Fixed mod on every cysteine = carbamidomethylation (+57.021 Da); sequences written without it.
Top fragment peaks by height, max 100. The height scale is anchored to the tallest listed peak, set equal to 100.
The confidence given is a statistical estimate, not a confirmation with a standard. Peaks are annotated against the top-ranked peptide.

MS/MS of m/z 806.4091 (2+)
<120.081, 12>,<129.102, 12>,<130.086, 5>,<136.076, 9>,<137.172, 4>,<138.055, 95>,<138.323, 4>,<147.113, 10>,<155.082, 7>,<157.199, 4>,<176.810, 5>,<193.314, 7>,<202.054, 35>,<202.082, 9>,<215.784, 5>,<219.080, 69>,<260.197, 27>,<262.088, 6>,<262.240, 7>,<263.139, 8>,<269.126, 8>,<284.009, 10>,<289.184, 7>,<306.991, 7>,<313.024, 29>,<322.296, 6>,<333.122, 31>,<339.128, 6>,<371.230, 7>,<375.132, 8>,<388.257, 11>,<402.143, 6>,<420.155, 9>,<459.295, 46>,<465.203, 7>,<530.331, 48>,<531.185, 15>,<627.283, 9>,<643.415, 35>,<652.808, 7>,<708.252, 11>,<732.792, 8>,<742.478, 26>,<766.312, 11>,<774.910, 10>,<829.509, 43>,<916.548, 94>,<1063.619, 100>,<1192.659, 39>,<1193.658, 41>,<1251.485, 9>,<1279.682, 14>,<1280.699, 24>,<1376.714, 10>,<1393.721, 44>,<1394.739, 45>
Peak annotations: y1 +K 147.113, y2 +L 260.197, y3 +Q 388.257, y4 +A 459.295, y5 +A 530.331, y6 +L 643.415, y7 +V 742.478, y8 +S 829.509, y9 +S 916.548, y10 +F 1063.619, y11 +E 1192.659, y12 +S 1279.682, y13 +N 1393.721, b2 +AM[+15.9949] 219.080, b3 +N 333.122, b4 +S 420.155, y1-H2O 129.102, y1-NH3 130.086, y3-NH3 371.230, y13-NH3 1376.714, b2-CH4SO 155.082, b3-CH4SO 269.126, b4-H2O 402.143, b5-H2O 531.185, internal NS 202.082, internal M[+15.9949]N 262.088, imm F 120.081, y11 M+1 1193.658
Best match: AM[+15.9949]NSEFSSVLAAQLK
Chance of being right: 99%
Alternative assignments: nothing close
Modified residues: oxidation on M2
Elemental formula: C69H114N18O24S
Monoisotopic mass: 1610.7974 Da
Share of listed intensity explained: 66%
Observed mass: 1610.804 Da
Order not fixed by the main ion series: A1-M2

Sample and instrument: The sample was obtained from Homo sapiens. Which fragmentation method? HCD.